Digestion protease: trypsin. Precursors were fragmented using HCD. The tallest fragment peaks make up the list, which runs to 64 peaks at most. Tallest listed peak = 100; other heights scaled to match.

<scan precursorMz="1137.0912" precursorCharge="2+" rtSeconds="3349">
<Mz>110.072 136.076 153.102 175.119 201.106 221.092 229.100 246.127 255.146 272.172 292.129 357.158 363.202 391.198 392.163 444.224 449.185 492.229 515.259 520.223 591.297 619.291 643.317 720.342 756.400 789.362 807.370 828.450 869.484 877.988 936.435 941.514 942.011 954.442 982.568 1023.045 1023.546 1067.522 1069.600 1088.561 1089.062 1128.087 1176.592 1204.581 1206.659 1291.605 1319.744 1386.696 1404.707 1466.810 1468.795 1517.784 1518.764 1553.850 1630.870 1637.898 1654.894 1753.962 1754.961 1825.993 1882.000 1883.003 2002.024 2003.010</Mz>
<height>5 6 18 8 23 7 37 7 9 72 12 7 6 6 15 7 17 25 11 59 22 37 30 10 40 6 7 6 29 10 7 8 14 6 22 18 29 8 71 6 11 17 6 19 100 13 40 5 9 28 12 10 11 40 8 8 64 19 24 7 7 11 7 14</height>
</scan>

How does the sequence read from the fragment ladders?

The 2+ precursor at m/z 1137.0912 corresponds to a neutral mass of 2272.168 Da.

Starting from water plus a proton (19.018), the y series reads from the C-terminus:
y1 175.119: +156.101 = R
y2 272.172: +97.053 = P
y4 515.259: +243.087 = a gap that fits D + Q, or E + N, or G + W (order open)
y5 643.317: +128.058 = Q
y6 756.400: +113.083 = L/I
y7 869.484: +113.084 = L/I
y8 982.568: +113.084 = L/I
y9 1069.600: +87.032 = S
y10 1206.659: +137.059 = H
y11 1319.744: +113.085 = L/I
y12 1466.810: +147.066 = F
y13 1553.850: +87.040 = S
y14 1654.894: +101.044 = T
y15 1753.962: +99.068 = V
From the final y ion to the full peptide (MH+): 519.21 = a gap of unknown composition

Reading the b ions from the N-terminus, with a proton (1.007) as the start:
b2 229.100: +228.093 = a gap that fits D + L/I, or E + V, or M + P, or N + N (order open)
b3 392.163: +163.063 = Y
b4 449.185: +57.022 = G
b5 520.223: +71.038 = A
b6 619.291: +99.068 = V
b7 720.342: +101.051 = T
b8 807.370: +87.028 = S
b9 954.442: +147.072 = F
b10 1067.522: +113.080 = L/I
b11 1204.581: +137.059 = H
b12 1291.605: +87.024 = S
b13 1404.707: +113.102 = L/I
b14 1517.784: +113.077 = L/I
b15 1630.870: +113.086 = L/I
b ion 2002.024: +371.154 = a gap of unknown composition
Between the last b ion and the whole peptide (MH+ - H2O): 253.14 = a gap that fits P + R (order open)

Partial sequence: <228.093>YGAVTSFLHSLLLQ<243.087>PR. Leu and Ile weigh the same, so both are written L.

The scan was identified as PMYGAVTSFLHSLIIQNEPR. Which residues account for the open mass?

228.093 Da is PM, whose residues add up to 228.093.
243.087 Da is NE, whose residues add up to 243.086.
The peptide's calculated mass is 2272.167 Da.

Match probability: 0.99
Peak labels: 110.072 -> imm H | 136.076 -> imm Y | 175.119 -> y1 | 201.106 -> a2 | 221.092 -> internal YG | 229.100 -> b2 | 255.146 -> y2-NH3 | 272.172 -> y2 | 292.129 -> internal YGA | 391.198 -> internal YGAV | 392.163 -> b3 | 449.185 -> b4 | 492.229 -> a5 | 515.259 -> y4 | 520.223 -> b5 | 591.297 -> a6 | 619.291 -> b6 | 643.317 -> y5 | 720.342 -> b7 | 756.400 -> y6 | 789.362 -> b8-H2O | 807.370 -> b8 | 869.484 -> y7 | 936.435 -> b9-H2O | 941.514 -> y17++ | 942.011 -> y17++ isotope | 954.442 -> b9 | 982.568 -> y8 | 1023.045 -> y18++ | 1023.546 -> y18++ isotope | 1067.522 -> b10 | 1069.600 -> y9 | 1088.561 -> y19++ | 1089.062 -> y19++ isotope | 1128.087 -> p-H2O++ | 1176.592 -> a11 | 1204.581 -> b11 | 1206.659 -> y10 | 1291.605 -> b12 | 1319.744 -> y11 | 1386.696 -> b13-H2O | 1404.707 -> b13 | 1466.810 -> y12 | 1517.784 -> b14 | 1553.850 -> y13 | 1630.870 -> b15 | 1654.894 -> y14 | 1753.962 -> y15 | 1754.961 -> y15 isotope | 2002.024 -> b18